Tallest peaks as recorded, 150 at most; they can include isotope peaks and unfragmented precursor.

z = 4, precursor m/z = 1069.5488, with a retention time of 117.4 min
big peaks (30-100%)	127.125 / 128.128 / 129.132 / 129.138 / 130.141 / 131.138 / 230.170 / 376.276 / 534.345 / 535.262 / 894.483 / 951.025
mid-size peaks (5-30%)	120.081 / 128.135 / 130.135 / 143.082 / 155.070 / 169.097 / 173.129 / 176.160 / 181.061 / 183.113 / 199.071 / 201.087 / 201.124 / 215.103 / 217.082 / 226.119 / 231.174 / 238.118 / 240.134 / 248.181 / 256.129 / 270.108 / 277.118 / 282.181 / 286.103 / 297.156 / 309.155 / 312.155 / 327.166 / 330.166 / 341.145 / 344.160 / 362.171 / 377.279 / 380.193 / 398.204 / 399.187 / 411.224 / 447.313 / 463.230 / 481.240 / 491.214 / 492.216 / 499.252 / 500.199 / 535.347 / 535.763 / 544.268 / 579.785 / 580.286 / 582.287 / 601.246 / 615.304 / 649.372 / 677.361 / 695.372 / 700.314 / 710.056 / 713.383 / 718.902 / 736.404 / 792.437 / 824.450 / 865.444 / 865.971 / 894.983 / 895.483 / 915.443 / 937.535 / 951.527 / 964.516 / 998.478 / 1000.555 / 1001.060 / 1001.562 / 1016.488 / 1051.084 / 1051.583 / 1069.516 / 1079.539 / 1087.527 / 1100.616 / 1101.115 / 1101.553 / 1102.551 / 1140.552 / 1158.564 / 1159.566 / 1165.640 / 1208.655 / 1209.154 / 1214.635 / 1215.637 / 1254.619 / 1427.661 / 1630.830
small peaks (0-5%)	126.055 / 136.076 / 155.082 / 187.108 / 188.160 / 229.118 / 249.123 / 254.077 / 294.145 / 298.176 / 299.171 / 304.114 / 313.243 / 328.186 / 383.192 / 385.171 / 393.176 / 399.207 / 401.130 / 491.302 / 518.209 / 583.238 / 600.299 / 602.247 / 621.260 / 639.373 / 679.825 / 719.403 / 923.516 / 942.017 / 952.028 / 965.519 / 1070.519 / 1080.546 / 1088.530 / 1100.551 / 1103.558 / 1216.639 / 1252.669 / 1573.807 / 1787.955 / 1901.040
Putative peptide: TGPAATTLSDTAAAESLVDSSEVTVIGFFK(+229.16)DVESDSAK(+229.16)
Chance of being right: 99%
Could also be: none
Theoretical neutral mass: 4274.1735 Da
Taxon: Mus musculus
Observed mass: 4274.166 Da
Residues whose order the peaks leave open: T1-P3, S9-D10, A14-S20, S21-E22
Fragment matches:
  120.081 imm(F)
  127.125 reporter ion
  128.128 reporter ion
  128.135 reporter ion
  129.132 reporter ion
  129.138 reporter ion
  130.135 reporter ion
  130.141 reporter ion
  131.138 reporter ion
  143.082 internal AA
  155.082 internal GP
  169.097 internal PA
  173.129 internal LS-CO
  183.113 internal LS-H2O
  187.108 internal VD-CO
  199.071 internal DT-H2O
  201.087 internal AE
  201.124 internal LS
  215.103 internal VD
  217.082 internal DT
  226.119 internal GPA
  229.118 internal EV
  230.170 cleaved tag
  231.174 cleaved tag iso1
  238.118 b3-H2O
  240.134 internal PAA
  256.129 b3
  286.103 internal SDT-H2O
  297.156 internal GPAA
  299.171 a4
  304.114 internal SDT
  309.155 b4-H2O
  312.155 internal ESL-H2O
  327.166 b4
  328.186 internal LVD
  330.166 internal ESL
  376.276 y1
  377.279 y1 iso1
  380.193 b5-H2O
  398.204 b5
  399.207 b5 iso1
  447.313 y2
  481.240 b6-H2O
  499.252 b6
  534.345 y3
  535.347 y3 iso1
  582.287 b7-H2O
  600.299 b7
  649.372 y4
  695.372 b8-H2O
  713.383 b8
  718.902 y9++
  719.403 y9++ iso1
  736.404 y5
  792.437 y10++
  865.444 y6
  865.971 y11++
  894.483 y12++
  894.983 y12++ iso1
  895.483 y12++ iso2
  915.443 b10
  942.017 y13-H2O++
  951.025 y13++
  951.527 y13++ iso1
  952.028 y13++ iso2
  964.516 y7
  965.519 y7 iso1
  998.478 b11-H2O
  1000.555 y14++
  1001.060 y14++ iso1
  1001.562 y14++ iso2
  1016.488 b11
  1051.084 y15++
  1051.583 y15++ iso1
  1079.539 y8
  1080.546 y8 iso1
  1087.527 b12
  1088.530 b12 iso1
  1100.616 y16++
  1101.115 y16++ iso1
  1140.552 b13-H2O
  1158.564 b13
  1159.566 b13 iso1
  1208.655 y18++
  1209.154 y18++ iso1
  1427.661 b16-H2O
  1787.955 y12
  1901.040 y13

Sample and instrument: The biological material was derived from Mus musculus. Conditions of this sample: material: liver. Proteolysis: trypsin. Instrument used: Q Exactive HF.